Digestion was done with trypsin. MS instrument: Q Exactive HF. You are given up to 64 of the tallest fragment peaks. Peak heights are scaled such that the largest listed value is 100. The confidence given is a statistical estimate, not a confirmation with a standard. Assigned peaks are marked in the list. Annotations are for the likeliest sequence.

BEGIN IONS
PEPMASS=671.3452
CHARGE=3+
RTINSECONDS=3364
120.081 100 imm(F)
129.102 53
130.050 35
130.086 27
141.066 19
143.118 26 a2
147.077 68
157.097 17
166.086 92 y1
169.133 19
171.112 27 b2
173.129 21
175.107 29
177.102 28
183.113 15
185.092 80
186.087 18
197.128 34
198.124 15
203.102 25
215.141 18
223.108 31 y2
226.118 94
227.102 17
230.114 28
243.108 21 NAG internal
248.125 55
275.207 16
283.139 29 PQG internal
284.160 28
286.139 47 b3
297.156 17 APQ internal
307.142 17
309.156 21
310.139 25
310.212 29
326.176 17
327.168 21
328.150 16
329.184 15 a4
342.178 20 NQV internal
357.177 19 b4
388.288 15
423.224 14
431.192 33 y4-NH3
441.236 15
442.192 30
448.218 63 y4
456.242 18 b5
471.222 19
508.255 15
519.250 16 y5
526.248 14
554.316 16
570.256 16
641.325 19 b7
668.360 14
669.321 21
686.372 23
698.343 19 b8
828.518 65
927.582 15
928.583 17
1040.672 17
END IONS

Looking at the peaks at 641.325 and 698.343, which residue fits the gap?
The peaks are 57.018 apart, matching glycine (G) with residue mass 57.021.

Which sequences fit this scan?
VADAVNAGVLGNANQVAPQGF
Confidence: 0.99

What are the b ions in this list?
b2, b3, b4, b5, b7 and b8.